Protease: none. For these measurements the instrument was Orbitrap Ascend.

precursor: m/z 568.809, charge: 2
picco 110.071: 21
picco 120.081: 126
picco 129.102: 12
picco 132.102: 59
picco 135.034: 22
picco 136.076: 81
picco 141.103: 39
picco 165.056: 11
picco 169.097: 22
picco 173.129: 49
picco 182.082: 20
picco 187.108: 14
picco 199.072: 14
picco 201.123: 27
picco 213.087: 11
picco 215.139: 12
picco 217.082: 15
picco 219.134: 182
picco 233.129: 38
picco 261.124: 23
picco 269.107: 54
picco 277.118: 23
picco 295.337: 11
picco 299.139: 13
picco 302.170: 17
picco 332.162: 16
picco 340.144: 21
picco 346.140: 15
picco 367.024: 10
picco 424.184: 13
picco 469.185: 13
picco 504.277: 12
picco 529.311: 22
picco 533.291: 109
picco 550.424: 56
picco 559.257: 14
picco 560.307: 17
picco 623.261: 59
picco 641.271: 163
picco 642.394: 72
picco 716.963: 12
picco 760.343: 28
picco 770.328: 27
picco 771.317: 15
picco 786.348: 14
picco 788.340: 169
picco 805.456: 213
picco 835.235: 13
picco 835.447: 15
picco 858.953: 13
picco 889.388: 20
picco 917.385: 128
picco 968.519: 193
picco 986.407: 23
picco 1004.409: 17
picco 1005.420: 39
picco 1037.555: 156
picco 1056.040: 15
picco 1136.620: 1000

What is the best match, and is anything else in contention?
APYYLRAPSV
Posterior probability: 99%

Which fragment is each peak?
302.170: y3; 529.311: y5; 642.394: y6; 805.456: y7; 968.519: y8; 533.291: y9^2; 169.097: b2; 332.162: b3; 835.447: b7; 187.108: y2-18; 141.103: a2; 424.184: internal PYY; 136.076: imm. Y

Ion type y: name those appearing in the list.
y3, y5, y6, y7, y8 and y9.

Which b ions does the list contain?
b2, b3 and b7.

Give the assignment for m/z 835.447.
That's b7 at m/z 835.447, in other words the first 7 residues (APYYLRA), charge 1+.